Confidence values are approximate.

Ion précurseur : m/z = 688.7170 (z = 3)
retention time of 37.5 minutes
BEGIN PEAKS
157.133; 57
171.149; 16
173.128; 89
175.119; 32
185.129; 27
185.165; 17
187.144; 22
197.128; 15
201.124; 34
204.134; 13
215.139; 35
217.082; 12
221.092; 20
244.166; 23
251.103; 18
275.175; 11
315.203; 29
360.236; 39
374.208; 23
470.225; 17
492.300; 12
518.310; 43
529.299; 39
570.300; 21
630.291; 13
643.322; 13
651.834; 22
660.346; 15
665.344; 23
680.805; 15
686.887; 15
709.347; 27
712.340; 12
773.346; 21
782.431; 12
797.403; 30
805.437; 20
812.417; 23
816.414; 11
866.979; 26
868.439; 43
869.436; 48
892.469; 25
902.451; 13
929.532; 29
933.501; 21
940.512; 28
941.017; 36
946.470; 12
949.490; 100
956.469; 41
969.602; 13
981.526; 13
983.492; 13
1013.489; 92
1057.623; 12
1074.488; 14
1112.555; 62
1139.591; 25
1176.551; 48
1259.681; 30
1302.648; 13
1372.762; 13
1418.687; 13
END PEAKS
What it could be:
1. ALFGIW(+3.99)LSDKPVDETLKK: about even, 40%
2. something unlisted: about even, 60%
Peaks accounted for:
- y8, 929.532
- y9, 1057.623
- y11, 1259.681
- y12, 1372.762
- y12^2, 686.887
- y15^2, 866.979
- y16^2, 940.512
- b2, 185.129
- a2, 157.133
- y16^2 isotope, 941.017

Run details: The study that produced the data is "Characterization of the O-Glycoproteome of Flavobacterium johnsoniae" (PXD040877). The origin of the sample is Flavobacterium johnsoniae UW101. Proteins were proteolysed with trypsin. MS used: Orbitrap Fusion Lumos.